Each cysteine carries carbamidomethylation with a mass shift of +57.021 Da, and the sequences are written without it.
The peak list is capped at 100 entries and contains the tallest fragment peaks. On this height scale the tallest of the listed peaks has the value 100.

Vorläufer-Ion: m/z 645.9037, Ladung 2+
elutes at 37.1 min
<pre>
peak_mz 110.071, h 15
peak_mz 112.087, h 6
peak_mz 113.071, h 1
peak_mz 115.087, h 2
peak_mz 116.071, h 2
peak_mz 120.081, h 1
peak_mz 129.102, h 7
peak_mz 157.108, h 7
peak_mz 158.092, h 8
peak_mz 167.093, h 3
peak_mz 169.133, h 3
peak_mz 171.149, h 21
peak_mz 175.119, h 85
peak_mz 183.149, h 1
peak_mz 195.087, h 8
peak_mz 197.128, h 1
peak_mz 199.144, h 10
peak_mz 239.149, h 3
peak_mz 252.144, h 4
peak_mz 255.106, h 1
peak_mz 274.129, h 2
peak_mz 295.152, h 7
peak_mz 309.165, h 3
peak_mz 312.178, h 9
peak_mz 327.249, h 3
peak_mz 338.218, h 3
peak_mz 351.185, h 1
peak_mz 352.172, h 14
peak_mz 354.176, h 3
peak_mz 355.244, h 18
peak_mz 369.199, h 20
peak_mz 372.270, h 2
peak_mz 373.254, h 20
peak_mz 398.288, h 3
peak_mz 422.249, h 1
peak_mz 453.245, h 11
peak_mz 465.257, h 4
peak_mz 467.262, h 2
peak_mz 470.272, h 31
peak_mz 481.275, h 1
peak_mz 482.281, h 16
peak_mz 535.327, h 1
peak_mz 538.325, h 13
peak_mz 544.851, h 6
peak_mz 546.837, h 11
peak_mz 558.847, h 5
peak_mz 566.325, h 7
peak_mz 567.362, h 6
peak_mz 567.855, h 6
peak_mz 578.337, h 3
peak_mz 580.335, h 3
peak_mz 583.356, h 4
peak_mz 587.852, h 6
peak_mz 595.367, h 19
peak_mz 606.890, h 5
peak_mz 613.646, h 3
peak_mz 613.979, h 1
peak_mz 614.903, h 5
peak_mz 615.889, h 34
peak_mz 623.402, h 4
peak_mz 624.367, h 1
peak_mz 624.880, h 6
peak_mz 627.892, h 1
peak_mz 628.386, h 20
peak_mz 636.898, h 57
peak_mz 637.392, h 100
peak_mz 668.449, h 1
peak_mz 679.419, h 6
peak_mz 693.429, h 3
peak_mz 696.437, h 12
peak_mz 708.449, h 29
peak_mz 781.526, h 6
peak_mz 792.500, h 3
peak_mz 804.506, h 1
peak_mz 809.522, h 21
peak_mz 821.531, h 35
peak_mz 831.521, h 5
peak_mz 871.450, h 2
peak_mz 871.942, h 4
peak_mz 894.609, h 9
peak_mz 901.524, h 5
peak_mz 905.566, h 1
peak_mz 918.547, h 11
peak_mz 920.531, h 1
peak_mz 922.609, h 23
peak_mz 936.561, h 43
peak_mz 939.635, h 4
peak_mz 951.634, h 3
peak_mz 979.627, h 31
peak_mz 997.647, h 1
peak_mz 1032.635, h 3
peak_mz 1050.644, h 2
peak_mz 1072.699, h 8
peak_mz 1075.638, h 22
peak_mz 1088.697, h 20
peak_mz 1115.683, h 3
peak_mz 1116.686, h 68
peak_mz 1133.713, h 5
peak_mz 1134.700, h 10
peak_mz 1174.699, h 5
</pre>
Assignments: 110.071 imm H; 112.087 imm R-NH3; 157.108 y1-H2O; 158.092 y1-NH3; 167.093 internal GH-CO; 171.149 a2; 175.119 y1; 195.087 internal GH; 199.144 b2; 295.152 y2-NH3; 312.178 y2; 327.249 a3; 338.218 b3-NH3; 352.172 y3-NH3; 355.244 b3; 369.199 y3; 453.245 b4-NH3; 465.257 y4-NH3; 470.272 b4; 482.281 y4; 538.325 y9-NH3 2+; 546.837 y9 2+; 558.847 b10 2+; 566.325 b5-NH3; 578.337 y5-NH3; 583.356 b5; 587.852 y10-NH3 2+; 595.367 y5; 636.898 precursor-H2O 2+; 637.392 precursor-NH3 2+; 668.449 a6; 679.419 b6-NH3; 696.437 b6; 708.449 y6; 781.526 a7; 792.500 b7-NH3; 804.506 y7-NH3; 809.522 b7; 821.531 y7; 894.609 a8; 918.547 y8-H2O; 922.609 b8; 936.561 y8; 951.634 a9; 979.627 b9; 1075.638 y9-NH3; 1088.697 a10; 1116.686 b10; 1174.699 y10-NH3
Top hit: VVRDILLIGHR (confidence 99%)
Modified residues: none | Calculated monoisotopic mass: 1289.7932 Da | Bonds covered: 9 of 10 | Source protein: Cytoplasmic phosphatidylinositol transfer protein 1 (PITPNC1, Q9UKF7) | Location: 207-217 | Species: Homo sapiens | Precursor neutral mass: 1289.793 Da | Order taken from the database: none

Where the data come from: The specimen is from Homo sapiens. The peptides result from digestion with trypsin. Fragmentation was carried out by HCD.